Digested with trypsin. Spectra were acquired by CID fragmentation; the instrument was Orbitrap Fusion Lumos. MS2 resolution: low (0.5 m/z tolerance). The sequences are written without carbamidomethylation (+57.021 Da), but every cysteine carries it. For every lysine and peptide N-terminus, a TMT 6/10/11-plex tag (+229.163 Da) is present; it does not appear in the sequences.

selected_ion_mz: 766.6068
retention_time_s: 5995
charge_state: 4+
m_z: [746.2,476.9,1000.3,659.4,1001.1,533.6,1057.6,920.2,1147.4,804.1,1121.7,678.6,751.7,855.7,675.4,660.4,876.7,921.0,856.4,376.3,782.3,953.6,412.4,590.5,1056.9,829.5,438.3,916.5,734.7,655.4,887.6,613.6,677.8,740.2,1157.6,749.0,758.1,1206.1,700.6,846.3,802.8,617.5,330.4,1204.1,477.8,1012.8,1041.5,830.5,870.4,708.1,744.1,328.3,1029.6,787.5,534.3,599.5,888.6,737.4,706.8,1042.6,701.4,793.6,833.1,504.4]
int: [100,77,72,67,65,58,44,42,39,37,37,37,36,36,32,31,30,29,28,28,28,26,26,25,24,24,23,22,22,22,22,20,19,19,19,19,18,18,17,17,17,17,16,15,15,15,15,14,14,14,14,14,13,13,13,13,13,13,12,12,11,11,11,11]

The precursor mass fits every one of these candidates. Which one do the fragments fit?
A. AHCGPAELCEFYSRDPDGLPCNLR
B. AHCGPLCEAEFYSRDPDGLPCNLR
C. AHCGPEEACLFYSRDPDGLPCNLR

Best fit: A
Looking at matched b and y ions, we get 26 for A, 21 for B and 19 for C.

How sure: 0.99
Marked peaks: b4++ 328.3, y5++ 330.4, b6++ 412.4, b2 438.3, b7++ 476.9, b8++ 533.6, b9++ or y15+++ 613.6, b4 655.4, y5 659.4, y5 isotope 660.4, b15+++ 675.4, b10++ 677.8, y12++ 700.6, b11++ 751.7, y13++ 782.3, y20+++ 804.1, y7 829.5, y7 isotope 830.5, b12++ 833.1, y14++ 855.7, b13++ 876.7, y15++ 920.2, y16++ 1000.3, y9 1041.5, y9 isotope 1042.6, y17++ 1056.9